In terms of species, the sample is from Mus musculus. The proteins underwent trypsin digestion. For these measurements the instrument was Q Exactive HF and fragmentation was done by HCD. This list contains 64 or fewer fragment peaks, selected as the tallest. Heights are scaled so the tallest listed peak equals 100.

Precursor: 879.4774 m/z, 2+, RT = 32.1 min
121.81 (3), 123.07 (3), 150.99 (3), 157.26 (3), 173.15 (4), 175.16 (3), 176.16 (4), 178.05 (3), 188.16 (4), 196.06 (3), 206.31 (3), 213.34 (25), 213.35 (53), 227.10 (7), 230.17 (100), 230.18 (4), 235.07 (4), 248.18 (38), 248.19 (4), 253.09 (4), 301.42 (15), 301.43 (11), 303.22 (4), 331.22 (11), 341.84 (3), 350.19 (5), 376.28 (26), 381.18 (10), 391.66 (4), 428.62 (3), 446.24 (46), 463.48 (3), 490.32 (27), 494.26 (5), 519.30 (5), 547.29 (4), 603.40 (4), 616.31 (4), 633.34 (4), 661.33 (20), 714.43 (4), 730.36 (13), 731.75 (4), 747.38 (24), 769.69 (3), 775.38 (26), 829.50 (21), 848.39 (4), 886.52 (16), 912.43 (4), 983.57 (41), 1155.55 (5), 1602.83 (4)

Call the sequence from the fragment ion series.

The 2+ precursor ion, m/z 879.4774, has neutral mass 1756.940 Da.

Reading the y ions from the C-terminus, with water plus a proton (19.018) as the start:
y1 376.28: +357.26 = K(+229.16)
y2 490.32: +114.04 = N
y3 603.40: +113.08 = L/I
y5 829.50: +226.10 = a gap that could be E + P
y6 886.52: +57.02 = G
y7 983.57: +97.05 = P
MH+ minus the last y ion: 774.38 = a gap of unknown composition

b series, N-terminal residue first, counted from a proton (1.007):
b1 331.22: +330.21 = T with the terminal +229.16
b2 446.24: +115.02 = D
b3 547.29: +101.05 = T
b4 661.33: +114.04 = N
b5 775.38: +114.05 = N
b 1155.55: +380.17 = a gap of unknown composition
Spacing between the final b ion and MH+ minus water: 584.39 = a gap of unknown composition

These steps get as far as [TMT6plex]-TDTNNPG[226.10]LNK[TMT6plex], leaving the gaps open. L stands for leucine or isoleucine, which have the same mass.

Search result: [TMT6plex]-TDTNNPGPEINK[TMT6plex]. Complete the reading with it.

226.10 = PE (calculated 226.095)
Calculated mass 1756.936 Da; observed 1756.940 Da.

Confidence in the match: 0.99
Peaks accounted for:
376.28 y1+
490.32 y2+
603.40 y3+
829.50 y5+
886.52 y6+
983.57 y7+
331.22 b1+
446.24 b2+
547.29 b3+
661.33 b4+
775.38 b5+
1155.55 b9+
714.43 y4-H2O+
912.43 b7-NH3+
303.22 a1+
519.30 a3+
633.34 a4+
747.38 a5+
227.10 internal PE
381.18 internal PGPE
494.26 internal PGPEI
230.17 tag ion